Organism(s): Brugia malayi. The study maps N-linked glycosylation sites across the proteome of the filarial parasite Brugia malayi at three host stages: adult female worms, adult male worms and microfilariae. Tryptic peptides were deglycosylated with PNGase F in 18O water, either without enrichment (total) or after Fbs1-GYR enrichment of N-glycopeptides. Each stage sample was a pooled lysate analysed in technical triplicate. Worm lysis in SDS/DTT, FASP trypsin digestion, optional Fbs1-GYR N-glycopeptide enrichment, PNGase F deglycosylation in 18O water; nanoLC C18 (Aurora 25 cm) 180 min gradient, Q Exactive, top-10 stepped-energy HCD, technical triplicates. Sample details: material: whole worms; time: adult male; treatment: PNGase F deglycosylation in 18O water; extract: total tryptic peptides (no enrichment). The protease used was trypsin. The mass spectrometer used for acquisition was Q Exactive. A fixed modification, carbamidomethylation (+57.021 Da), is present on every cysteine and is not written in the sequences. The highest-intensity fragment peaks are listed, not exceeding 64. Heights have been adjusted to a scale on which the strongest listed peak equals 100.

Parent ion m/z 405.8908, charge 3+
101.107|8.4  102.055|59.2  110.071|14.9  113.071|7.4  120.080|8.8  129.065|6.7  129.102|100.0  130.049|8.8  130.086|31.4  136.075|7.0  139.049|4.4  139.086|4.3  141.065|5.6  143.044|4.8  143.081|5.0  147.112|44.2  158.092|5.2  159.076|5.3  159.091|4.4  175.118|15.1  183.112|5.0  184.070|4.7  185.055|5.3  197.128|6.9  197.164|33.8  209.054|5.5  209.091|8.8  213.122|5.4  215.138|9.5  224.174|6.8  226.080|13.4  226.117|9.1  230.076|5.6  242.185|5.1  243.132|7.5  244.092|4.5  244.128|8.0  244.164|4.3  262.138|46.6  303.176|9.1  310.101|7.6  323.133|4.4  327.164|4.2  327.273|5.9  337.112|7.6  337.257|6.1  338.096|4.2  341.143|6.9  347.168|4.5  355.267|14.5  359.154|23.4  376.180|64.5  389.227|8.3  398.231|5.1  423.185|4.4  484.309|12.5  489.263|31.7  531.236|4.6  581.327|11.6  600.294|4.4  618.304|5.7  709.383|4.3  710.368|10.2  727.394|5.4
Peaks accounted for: 147.112 (y1 +K), 262.138 (y2 +D), 376.180 (y3 +N), 489.263 (y4 +L), 618.304 (y5 +E), 242.185 (b2 +KI), 355.267 (b3 +L), 484.309 (b4 +E), 727.394 (b6 +NE), 129.102 (y1-H2O), 130.086 (y1-NH3), 244.128 (y2-H2O), 359.154 (y3-NH3), 600.294 (y5-H2O), 224.174 (b2-H2O), 337.257 (b3-H2O), 581.327 (b5-NH3), 709.383 (b6-H2O), 710.368 (b6-NH3), 101.107 (a1), 327.273 (a3), 215.138 (internal LE-CO), 226.080 (internal EN-H2O), 230.076 (internal ND), 243.132 (internal LE), 244.092 (internal EN), 102.055 (immonium E)
Candidate sequences:
* KILENELNDK | secure
Bond coverage: 8 of 9
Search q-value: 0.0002
Order taken from the database: K1-I2